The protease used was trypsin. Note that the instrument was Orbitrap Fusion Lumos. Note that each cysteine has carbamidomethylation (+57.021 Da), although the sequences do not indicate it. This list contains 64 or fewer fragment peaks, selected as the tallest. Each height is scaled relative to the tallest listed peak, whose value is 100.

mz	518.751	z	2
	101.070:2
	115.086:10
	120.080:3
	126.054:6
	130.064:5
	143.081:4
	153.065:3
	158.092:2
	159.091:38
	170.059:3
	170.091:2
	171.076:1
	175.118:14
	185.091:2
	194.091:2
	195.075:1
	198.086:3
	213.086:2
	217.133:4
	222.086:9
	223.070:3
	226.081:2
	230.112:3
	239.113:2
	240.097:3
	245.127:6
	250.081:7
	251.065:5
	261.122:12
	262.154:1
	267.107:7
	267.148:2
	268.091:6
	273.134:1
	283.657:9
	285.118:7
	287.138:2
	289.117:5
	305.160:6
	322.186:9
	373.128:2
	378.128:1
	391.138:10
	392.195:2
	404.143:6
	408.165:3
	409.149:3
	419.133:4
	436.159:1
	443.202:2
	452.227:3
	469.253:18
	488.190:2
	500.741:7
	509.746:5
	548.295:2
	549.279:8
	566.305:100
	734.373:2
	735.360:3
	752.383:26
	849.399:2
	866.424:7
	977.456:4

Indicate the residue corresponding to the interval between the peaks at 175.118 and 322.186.
The separation is 147.068, consistent with phenylalanine (F) at residue mass 147.068.

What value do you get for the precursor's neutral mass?
By the relation M = (m/z − 1.00728) × 2, M is 1035.487 Da.

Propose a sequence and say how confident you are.
[+42.0106]-QNWPFFR
Certainty: 90%

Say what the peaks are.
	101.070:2 [imm Q]
	115.086:10 [?]
	120.080:3 [imm F]
	126.054:6 [?]
	130.064:5 [?]
	143.081:4 [a1]
	153.065:3 [?]
	158.092:2 [y1-NH3]
	159.091:38 [imm W]
	170.059:3 [?]
	170.091:2 [?]
	171.076:1 [b1]
	175.118:14 [y1]
	185.091:2 [?]
	194.091:2 [?]
	195.075:1 [?]
	198.086:3 [?]
	213.086:2 [?]
	217.133:4 [int. PF-CO]
	222.086:9 [?]
	223.070:3 [?]
	226.081:2 [?]
	230.112:3 [?]
	239.113:2 [?]
	240.097:3 [?]
	245.127:6 [int. PF]
	250.081:7 [?]
	251.065:5 [?]
	261.122:12 [?]
	262.154:1 [?]
	267.107:7 [b2-H2O]
	267.148:2 [?]
	268.091:6 [b2-NH3]
	273.134:1 [?]
	283.657:9 [y4²⁺]
	285.118:7 [b2]
	287.138:2 [?]
	289.117:5 [?]
	305.160:6 [y2-NH3]
	322.186:9 [y2]
	373.128:2 [?]
	378.128:1 [?]
	391.138:10 [?]
	392.195:2 [int. PFF]
	404.143:6 [?]
	408.165:3 [?]
	409.149:3 [?]
	419.133:4 [?]
	436.159:1 [?]
	443.202:2 [a3]
	452.227:3 [y3-NH3]
	469.253:18 [y3]
	488.190:2 [?]
	500.741:7 [?]
	509.746:5 [p-H2O²⁺]
	548.295:2 [y4-H2O]
	549.279:8 [y4-NH3]
	566.305:100 [y4]
	734.373:2 [?]
	735.360:3 [y5-NH3]
	752.383:26 [y5]
	849.399:2 [y6-NH3]
	866.424:7 [y6]
	977.456:4 [?]